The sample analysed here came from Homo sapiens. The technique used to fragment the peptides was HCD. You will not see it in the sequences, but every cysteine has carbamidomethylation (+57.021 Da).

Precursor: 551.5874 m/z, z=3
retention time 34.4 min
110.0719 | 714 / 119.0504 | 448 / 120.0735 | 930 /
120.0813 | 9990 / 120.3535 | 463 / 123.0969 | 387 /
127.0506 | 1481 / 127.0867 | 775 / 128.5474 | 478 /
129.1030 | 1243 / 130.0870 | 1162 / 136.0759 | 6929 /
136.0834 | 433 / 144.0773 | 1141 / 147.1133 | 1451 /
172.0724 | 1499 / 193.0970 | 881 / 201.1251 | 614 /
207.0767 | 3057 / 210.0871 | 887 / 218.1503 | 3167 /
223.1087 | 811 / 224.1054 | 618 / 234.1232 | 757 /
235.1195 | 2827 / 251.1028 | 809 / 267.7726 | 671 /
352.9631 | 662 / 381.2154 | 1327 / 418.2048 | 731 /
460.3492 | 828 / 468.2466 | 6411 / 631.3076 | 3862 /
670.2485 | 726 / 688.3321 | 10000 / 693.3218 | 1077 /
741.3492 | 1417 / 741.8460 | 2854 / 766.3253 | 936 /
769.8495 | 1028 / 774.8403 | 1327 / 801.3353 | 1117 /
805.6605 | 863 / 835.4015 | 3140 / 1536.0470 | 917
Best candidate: NGPPHNSNFGYSYAK (0.99)
Modifications: none
Formula: C74H101N21O23
Matched intensity: 73%
Cleavages seen: 9 of 14
Protein match: GDP-L-fucose synthase (GFUS, Q13630)
Location: 133-147
Residues whose order the peaks leave open: P3-N8
Explained peaks: 147.1133 y1 +K, 218.1503 y2 +A, 381.2154 y3 +Y, 468.2466 y4 +S, 631.3076 y5 +Y, 688.3321 y6 +G, 835.4015 y7 +F, 418.2048 y7^2, 741.3492 y13^2, 769.8495 y14^2 +G, 172.0724 b2 +NG, 129.1030 y1-H2O, 130.0870 y1-NH3, 201.1251 y2-NH3, 801.3353 b8-NH3, 144.0773 a2, 223.1087 int YS-CO, 235.1195 int PH, 251.1028 int YS, 110.0719 Imm-H, 120.0813 Imm-F, 136.0759 Imm-Y